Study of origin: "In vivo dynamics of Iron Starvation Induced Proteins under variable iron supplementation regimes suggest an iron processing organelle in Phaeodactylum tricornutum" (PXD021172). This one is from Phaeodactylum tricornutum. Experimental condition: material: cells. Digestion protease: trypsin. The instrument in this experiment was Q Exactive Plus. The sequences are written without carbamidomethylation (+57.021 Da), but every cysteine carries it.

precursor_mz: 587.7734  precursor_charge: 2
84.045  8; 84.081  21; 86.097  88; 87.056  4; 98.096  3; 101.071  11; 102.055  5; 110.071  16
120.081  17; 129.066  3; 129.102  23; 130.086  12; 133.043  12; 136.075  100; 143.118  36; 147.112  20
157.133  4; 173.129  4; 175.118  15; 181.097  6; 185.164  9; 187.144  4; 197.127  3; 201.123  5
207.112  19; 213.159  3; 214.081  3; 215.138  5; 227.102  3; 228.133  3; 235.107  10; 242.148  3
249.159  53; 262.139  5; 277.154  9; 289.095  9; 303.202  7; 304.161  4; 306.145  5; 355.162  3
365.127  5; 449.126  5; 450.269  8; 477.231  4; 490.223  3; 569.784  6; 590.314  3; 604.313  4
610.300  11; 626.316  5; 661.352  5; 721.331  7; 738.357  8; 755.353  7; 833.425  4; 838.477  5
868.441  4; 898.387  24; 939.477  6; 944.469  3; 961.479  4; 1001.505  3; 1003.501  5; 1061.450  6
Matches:
#1 LYCQCFGVK (0.99)
Modifications: only the fixed ones; Chemical formula: C52H79N13O14S2; Cleavages seen: 7 of 8; From protein: CRC domain-containing protein (PTTT1_LOCUS2519, A0A8J9TD19); Location: 227-235; Taxon: Phaeodactylum tricornutum; Stretches of unproven order: G7-V8
Identified fragments: Q-NH3 immonium 84.045, K-NH3 immonium 84.081, L/I immonium 86.097, Q immonium 101.071, F immonium 120.081, y1-H2O 129.102, y1-NH3 130.086, C(cam) immonium 133.043, Y immonium 136.075, y1 147.112, a2 249.159, b2 277.154, int(CQ) 289.095, y3 303.202, int(CFG) 365.127, int(CQC) 449.126, y4 450.269, y5 610.300, y6-NH3 721.331, y6 738.357, y7 898.387, y8 1061.450